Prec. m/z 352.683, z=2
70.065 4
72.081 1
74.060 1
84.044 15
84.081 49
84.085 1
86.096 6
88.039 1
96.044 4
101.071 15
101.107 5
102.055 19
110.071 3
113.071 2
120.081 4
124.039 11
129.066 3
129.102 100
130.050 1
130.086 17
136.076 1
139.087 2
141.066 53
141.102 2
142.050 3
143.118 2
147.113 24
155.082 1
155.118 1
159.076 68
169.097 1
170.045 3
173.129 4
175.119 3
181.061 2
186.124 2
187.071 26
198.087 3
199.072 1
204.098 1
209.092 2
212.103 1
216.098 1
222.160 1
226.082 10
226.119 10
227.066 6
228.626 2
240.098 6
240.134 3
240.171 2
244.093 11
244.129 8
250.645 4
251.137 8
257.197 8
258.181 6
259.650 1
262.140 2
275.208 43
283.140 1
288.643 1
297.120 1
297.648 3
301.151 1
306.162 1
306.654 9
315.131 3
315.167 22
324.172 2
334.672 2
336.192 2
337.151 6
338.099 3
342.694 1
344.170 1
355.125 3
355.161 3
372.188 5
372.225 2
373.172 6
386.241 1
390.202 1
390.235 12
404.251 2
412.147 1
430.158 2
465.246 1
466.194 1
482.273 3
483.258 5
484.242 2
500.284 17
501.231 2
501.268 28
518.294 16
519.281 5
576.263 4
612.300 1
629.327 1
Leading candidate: GEAGN(+0.98)KK (confident)
Elemental formula: C28H49N9O12 | Residues the ladder does not order: A3-G4
Peaks accounted for: 84.044: imm(E-H2O), 84.081: imm(K-NH3), 101.107: imm(K), 102.055: imm(E), 129.102: y1-H2O, 130.086: y1-NH3, 147.113: y1, 159.076: a2, 187.071: b2, 240.098: b3-H2O, 244.093: internal AGN(+0.98), 251.137: y5-NH3²⁺, 257.197: y2-H2O, 258.181: y2-NH3, 259.650: y5²⁺, 275.208: y2, 297.120: b4-H2O, 301.151: internal GN(+0.98)K, 315.131: b4, 315.167: y6-H2O²⁺, 324.172: y6²⁺, 344.170: precursor-NH3²⁺, 372.188: internal AGN(+0.98)K, 372.225: y3-H2O, 390.235: y3, 412.147: b5-H2O, 430.158: b5, 501.268: y5-NH3, 518.294: y5, 629.327: y6-H2O

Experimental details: Sample origin: Borreliella burgdorferi. Conditions of this sample: run type: fraction series; strain: B31-5A4; extract: total proteome, high pH reversed-phase fractionation; fraction: fraction 8.